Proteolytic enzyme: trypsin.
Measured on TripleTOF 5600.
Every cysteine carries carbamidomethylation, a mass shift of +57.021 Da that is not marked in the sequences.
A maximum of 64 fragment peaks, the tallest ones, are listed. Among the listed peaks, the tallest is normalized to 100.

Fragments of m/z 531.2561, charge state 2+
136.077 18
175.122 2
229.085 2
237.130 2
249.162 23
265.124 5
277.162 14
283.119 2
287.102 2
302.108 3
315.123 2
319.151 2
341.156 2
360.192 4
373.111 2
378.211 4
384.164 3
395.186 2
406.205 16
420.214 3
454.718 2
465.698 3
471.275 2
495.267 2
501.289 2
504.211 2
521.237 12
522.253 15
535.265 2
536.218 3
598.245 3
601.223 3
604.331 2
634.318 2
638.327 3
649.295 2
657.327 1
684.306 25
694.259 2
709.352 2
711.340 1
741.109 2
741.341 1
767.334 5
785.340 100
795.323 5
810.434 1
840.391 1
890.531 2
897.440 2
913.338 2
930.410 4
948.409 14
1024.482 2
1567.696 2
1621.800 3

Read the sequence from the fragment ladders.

Precursor neutral mass is 1060.498 Da (m/z 531.2561, charge state 2+).

The y ions, taken from the C-terminus, build up from water plus a proton (19.018):
y1 175.122: +156.104 = R
y? 406.205: +231.083 = a gap that could be A + C(+57.02)
y? 521.237: +115.032 = D
y? 684.306: +163.069 = Y
y? 785.340: +101.034 = T
y? 948.409: +163.069 = Y
From: last y ion; to: whole peptide (MH+); difference: 113.10 = L/I

Series: b; read from: N-terminus; start: a proton (1.007):
b2 277.162: +276.155 = a gap that could be L/I + Y
b3 378.211: +101.049 = T

Together the steps give LYTYD[231.083]R, with each open stretch written as its mass. L stands for leucine or isoleucine, which have the same mass.

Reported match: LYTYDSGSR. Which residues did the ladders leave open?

The gap of 231.083 is SGS, calculated 231.086.
The peptide's calculated mass is 1060.483 Da.

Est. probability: 99%
What each peak is:
imm(Y)	136.077
y1	175.122
a2	249.162
b2	277.162
b3-H2O	360.192
b3	378.211
y7-H2O++	384.164
y4	406.205
y8-H2O++	465.698
y5-NH3	504.211
y5	521.237
p-H2O++	522.253
y6	684.306
y7-H2O	767.334
y7	785.340
y8-H2O	930.410
y8	948.409